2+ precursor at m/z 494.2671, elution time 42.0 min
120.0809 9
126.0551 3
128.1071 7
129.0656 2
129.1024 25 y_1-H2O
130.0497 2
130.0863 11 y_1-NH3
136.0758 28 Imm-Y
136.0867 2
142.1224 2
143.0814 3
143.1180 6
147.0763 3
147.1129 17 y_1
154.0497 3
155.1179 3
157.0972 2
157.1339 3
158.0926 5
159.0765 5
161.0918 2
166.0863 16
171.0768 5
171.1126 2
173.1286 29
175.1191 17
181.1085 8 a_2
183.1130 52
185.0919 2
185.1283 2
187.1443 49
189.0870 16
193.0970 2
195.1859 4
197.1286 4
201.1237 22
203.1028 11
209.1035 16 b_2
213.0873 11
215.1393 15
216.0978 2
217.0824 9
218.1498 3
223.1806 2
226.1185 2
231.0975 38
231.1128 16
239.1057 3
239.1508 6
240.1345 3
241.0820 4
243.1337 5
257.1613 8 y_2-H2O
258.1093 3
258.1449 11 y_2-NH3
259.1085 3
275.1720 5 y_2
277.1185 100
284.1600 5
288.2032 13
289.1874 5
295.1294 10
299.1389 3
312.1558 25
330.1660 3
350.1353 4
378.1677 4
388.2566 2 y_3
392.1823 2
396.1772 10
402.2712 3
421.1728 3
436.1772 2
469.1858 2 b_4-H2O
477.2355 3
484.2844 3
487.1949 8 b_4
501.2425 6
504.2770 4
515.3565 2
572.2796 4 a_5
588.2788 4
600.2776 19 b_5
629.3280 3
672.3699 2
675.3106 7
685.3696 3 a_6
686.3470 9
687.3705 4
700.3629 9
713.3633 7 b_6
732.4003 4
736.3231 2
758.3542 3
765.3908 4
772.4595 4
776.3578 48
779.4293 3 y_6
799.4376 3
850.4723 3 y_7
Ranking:
1) HAYDLIQK, confident
Mods: none; Theoretical neutral mass: 986.5185 Da; Mass error: +1.1 ppm; Bond coverage: 6 of 7; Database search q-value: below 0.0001; Neutral mass: 986.520 Da; Order not shown by the fragments: Y3-D4

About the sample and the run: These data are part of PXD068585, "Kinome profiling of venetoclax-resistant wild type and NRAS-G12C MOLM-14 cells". Derived from Homo sapiens. Conditions of this sample: strain: MOLM-14; material: cells; genotype: NRAS G12C; extract: multiplexed kinase inhibitor bead enrichment. The proteins had been digested by trypsin. The fragmentation method was HCD, and the measurements were made on Q Exactive HF.